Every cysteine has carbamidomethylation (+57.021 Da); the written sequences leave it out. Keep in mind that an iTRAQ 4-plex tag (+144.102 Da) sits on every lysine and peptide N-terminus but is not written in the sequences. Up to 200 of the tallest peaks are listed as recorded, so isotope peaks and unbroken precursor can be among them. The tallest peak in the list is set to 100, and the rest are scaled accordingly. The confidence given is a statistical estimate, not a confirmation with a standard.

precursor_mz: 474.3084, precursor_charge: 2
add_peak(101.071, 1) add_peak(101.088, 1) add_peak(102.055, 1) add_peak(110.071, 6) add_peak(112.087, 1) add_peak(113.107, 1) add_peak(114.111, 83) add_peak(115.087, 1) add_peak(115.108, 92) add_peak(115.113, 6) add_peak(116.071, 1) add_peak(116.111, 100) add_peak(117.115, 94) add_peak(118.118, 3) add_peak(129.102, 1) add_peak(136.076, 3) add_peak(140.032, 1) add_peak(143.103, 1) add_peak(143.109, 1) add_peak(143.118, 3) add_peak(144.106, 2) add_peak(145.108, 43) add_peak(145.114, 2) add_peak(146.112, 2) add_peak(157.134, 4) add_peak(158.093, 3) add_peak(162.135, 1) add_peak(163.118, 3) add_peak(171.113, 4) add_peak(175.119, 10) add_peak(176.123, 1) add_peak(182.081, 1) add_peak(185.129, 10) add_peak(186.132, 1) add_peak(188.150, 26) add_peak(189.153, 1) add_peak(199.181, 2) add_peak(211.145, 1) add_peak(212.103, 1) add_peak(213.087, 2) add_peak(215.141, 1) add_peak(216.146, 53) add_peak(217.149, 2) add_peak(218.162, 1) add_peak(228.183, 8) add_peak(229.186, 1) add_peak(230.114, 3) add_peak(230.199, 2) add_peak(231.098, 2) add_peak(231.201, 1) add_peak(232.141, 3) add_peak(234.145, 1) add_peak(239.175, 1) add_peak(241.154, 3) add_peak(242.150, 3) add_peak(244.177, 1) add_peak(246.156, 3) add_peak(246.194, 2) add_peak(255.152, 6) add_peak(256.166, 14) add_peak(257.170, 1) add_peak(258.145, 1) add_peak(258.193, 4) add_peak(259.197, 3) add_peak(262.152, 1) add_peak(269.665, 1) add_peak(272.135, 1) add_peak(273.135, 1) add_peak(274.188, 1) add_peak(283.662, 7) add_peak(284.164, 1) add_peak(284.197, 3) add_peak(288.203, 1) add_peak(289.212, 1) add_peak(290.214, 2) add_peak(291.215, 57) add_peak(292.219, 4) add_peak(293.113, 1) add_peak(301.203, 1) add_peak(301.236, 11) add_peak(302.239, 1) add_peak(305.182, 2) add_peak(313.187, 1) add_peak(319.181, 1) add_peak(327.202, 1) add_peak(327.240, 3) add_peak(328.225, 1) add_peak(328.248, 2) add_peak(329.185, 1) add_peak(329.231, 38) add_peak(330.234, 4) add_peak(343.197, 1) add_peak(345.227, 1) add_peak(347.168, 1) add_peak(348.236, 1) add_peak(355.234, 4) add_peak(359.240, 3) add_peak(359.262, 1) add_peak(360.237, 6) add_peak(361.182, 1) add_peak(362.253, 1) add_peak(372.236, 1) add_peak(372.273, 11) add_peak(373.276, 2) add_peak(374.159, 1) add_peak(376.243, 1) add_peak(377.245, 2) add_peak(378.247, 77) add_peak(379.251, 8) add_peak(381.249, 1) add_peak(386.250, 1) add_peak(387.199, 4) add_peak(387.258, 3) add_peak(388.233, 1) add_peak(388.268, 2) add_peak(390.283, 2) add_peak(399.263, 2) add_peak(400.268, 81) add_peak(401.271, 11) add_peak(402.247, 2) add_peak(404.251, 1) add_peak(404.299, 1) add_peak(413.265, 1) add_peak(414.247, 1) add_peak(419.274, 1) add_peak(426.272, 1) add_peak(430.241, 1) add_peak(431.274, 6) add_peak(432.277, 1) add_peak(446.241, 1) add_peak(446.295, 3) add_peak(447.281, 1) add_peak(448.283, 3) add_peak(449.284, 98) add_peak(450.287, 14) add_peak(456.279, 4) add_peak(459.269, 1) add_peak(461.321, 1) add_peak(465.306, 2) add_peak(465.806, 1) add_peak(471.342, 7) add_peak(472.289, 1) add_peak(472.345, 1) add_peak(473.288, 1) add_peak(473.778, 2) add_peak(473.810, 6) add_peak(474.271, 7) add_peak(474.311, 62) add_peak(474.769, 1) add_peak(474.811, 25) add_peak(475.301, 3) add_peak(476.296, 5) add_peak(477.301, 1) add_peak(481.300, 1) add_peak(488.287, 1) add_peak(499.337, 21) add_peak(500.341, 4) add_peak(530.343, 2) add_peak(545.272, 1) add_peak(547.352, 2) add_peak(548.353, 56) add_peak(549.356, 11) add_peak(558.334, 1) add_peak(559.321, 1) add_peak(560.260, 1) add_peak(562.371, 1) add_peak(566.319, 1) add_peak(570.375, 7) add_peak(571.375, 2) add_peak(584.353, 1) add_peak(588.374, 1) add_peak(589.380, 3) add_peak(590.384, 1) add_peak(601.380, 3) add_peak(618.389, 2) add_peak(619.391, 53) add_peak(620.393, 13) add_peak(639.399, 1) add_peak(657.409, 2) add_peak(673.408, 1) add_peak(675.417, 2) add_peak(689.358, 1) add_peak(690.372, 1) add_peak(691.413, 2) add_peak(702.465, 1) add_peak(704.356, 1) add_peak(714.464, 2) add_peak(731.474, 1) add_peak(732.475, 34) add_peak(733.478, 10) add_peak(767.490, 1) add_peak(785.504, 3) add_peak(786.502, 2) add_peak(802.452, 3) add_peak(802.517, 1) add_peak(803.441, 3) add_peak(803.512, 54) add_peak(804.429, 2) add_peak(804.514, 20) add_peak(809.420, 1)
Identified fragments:
| m/z | ion |
|---|---|
| 291.215 | y1 +K |
| 378.247 | y2 +S |
| 449.284 | y3 +A |
| 548.353 | y4 +V |
| 619.391 | y5 +A |
| 732.475 | y6 +L |
| 216.146 | b1 +A |
| 329.231 | b2 +L |
| 400.268 | b3 +A |
| 499.337 | b4 +V |
| 570.375 | b5 +A |
| 657.409 | b6 +S |
| 274.188 | y1-NH3 |
| 360.237 | y2-H2O |
| 431.274 | y3-H2O |
| 530.343 | y4-H2O |
| 601.380 | y5-H2O |
| 714.464 | y6-H2O |
| 639.399 | b6-H2O |
| 188.150 | a1 |
| 301.236 | a2 |
| 372.273 | a3 |
| 471.342 | a4 |
| 465.306 | precursor-H2O 2+ |
| 474.311 | precursor 2+ |
| 143.118 | int AV-CO |
| 157.134 | int LA-CO |
| 171.113 | int AV |
| 185.129 | int LA |
| 242.150 | int AVA |
| 258.145 | int VAS |
| 284.197 | int LAV |
| 329.185 | int AVAS |
| 355.234 | int LAVA |
| 145.108 | cleaved tag |
| 114.111 | reporter |
| 115.108 | reporter |
| 115.113 | reporter |
| 116.111 | reporter |
| 117.115 | reporter |
| 118.118 | reporter 13C |
| 146.112 | cleaved tag 13C |
| 186.132 | int LA 13C |
| 189.153 | a1 13C |
| 217.149 | b1 13C |
| 292.219 | y1 13C |
| 302.239 | a2 13C |
| 330.234 | b2 13C |
| 373.276 | a3 13C |
| 379.251 | y2 13C |
| 401.271 | b3 13C |
| 432.277 | y3-H2O 13C |
| 450.287 | y3 13C |
| 465.806 | precursor-H2O 2+ 13C |
| 472.345 | a4 13C |
| 474.811 | precursor 2+ 13C |
| 500.341 | b4 13C |
| 549.356 | y4 13C |
| 571.375 | b5 13C |
| 620.393 | y5 13C |
| 733.478 | y6 13C |
Possible peptides:
1. ALAVASK | high, 99%
Formula: C37[13C]6H78N10[15N]2O11
Precursor mass error: -3.4 ppm
Matched intensity: 80%
Observed mass: 946.602 Da
Residues whose order the peaks leave open: none

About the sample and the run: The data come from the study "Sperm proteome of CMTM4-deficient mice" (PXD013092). Organism: Mus musculus. Experimental condition: material: sperm; itraq mix: Cmtm4 knockout and wild type. The peptides result from digestion with trypsin. MS instrument: Q Exactive.